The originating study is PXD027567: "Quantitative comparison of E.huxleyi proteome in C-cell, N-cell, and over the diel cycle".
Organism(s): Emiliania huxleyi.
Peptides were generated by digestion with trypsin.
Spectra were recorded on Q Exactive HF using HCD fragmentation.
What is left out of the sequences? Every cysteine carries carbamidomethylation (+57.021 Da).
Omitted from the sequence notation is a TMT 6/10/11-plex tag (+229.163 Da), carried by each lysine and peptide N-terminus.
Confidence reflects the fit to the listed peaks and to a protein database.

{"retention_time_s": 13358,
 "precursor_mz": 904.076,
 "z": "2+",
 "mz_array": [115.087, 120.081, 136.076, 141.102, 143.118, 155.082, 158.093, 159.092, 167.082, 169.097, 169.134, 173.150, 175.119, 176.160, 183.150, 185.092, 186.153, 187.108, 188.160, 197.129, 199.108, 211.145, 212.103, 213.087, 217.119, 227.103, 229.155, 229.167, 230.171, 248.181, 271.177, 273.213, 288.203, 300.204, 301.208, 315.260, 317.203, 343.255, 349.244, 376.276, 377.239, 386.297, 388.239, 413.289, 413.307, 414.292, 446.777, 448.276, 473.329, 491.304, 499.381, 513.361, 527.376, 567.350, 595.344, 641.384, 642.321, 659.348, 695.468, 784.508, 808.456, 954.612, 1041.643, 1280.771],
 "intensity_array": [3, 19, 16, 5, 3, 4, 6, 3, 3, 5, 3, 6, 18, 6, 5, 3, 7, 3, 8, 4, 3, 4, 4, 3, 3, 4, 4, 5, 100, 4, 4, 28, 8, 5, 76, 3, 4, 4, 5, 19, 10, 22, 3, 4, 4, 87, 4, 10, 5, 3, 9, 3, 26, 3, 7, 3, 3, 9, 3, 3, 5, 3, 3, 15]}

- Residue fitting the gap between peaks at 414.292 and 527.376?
  A difference of 113.084 is observed; it matches leucine or isoleucine (L/I), residue mass 113.084.

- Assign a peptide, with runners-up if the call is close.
  ALLPAASGLGAGLVVLR
Posterior probability: 99%

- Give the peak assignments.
  internal PA-CO 141.102, y1-NH3 158.093, internal PA 169.097, y1 175.119, internal LP-CO 183.150, internal LP 211.145, tag ion 230.171, y2-NH3 271.177, a1 273.213, y2 288.203, b1 301.208, a2 386.297, b2 414.292, a3 499.381, b3 527.376, b5 695.468, y8 784.508, y10 954.612, y11 1041.643, y14 1280.771

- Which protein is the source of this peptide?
  Uncharacterized protein (EMIHUDRAFT_464773, R1DEC6), residues 53 to 69.

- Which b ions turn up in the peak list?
  b1, b2, b3 and b5.